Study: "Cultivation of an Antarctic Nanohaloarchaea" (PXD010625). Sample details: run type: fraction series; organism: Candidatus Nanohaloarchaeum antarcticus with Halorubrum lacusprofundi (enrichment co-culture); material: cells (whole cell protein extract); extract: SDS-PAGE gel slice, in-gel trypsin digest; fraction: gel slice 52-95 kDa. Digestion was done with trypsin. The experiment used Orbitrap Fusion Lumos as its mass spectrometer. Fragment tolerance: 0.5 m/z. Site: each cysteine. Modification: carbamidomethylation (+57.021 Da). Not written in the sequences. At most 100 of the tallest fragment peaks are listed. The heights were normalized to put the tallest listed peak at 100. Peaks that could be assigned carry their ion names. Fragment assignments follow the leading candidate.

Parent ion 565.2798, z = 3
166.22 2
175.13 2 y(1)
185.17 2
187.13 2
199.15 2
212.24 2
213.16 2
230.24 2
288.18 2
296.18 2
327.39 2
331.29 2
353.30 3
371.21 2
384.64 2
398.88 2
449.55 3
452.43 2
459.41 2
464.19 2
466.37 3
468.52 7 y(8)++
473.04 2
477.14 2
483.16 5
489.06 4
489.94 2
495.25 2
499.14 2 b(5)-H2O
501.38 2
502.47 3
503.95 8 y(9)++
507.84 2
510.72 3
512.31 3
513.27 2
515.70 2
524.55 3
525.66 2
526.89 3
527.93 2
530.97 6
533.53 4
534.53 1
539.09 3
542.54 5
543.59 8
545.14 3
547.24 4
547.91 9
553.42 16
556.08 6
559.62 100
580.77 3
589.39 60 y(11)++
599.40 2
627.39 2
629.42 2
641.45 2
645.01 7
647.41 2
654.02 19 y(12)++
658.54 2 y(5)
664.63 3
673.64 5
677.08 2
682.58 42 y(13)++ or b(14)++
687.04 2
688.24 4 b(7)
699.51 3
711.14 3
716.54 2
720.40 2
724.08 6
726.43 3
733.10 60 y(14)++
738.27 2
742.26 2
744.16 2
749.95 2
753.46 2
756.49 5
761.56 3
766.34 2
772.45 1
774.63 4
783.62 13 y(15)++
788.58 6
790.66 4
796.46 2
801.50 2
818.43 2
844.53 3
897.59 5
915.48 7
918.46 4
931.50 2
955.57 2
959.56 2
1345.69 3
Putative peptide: QTTGEGNAGGYVVERR
Confidence: secure
Chemical formula: C69H112N24O26; Precursor mass error: -0.2 ppm; Backbone bonds with an ion: 8 of 15; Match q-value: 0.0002; Observed mass: 1692.818 Da